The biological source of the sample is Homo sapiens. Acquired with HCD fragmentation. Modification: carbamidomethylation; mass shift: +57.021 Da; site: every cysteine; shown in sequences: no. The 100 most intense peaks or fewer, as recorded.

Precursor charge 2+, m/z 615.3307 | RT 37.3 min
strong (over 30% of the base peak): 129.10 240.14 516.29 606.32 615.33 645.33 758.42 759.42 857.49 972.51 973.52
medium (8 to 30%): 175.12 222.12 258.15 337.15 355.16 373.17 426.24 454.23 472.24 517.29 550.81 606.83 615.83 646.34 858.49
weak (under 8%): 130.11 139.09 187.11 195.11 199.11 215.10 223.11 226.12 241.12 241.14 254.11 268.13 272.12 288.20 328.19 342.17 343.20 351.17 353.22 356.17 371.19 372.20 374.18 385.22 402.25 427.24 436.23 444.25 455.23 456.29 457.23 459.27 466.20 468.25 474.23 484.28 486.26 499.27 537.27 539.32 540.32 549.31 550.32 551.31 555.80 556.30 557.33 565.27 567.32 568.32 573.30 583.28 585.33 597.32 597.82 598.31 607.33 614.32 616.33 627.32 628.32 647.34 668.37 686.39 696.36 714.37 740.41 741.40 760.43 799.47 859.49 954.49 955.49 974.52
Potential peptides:
* EKDVLEGGNLR (0.99)
Modifications: none
Chemical formula: C51H88N16O19
Calculated monoisotopic mass: 1228.6412 Da
Precursor mass error: +4.6 ppm
Bond coverage: 10 of 10
From protein: Protein Smaug homolog 2 (SAMD4B, Q5PRF9)
Ions assigned: 175.12 = y1, 187.11 = int DV-28, 215.10 = int DV, 240.14 = b2-18, 241.12 = b2-17, 241.14 = b2-18 M+1, 258.15 = b2, 288.20 = y2, 328.19 = int DVL, 343.20 = int KDV, 355.16 = b3-18, 356.17 = b3-18 M+1, 373.17 = b3, 374.18 = b3 M+1, 385.22 = y3-17, 402.25 = y3, 444.25 = a4, 454.23 = b4-18, 455.23 = b4-18 M+1, 456.29 = int KDVL, 457.23 = int DVLE, 459.27 = y4, 472.24 = b4, 499.27 = y5-17, 516.29 = y5, 517.29 = y5 M+1, 550.81 = y10(2+), 551.31 = y10(2+) M+1, 557.33 = a5, 567.32 = b5-18, 568.32 = b5-18 M+1, 585.33 = b5, 606.32 = p-18(2+), 606.83 = p-18(2+) M+1, 607.33 = p-18(2+) M+2, 615.33 = p(2+), 615.83 = p(2+) M+1, 616.33 = p(2+) M+2, 627.32 = y6-18, 645.33 = y6, 646.34 = y6 M+1, 647.34 = y6 M+2, 696.36 = b6-18, 714.37 = b6, 740.41 = y7-18, 741.40 = y7-17, 758.42 = y7, 759.42 = y7 M+1, 760.43 = y7 M+2, 857.49 = y8, 858.49 = y8 M+1, 859.49 = y8 M+2, 955.49 = y9-17, 972.51 = y9, 973.52 = y9 M+1, 974.52 = y9 M+2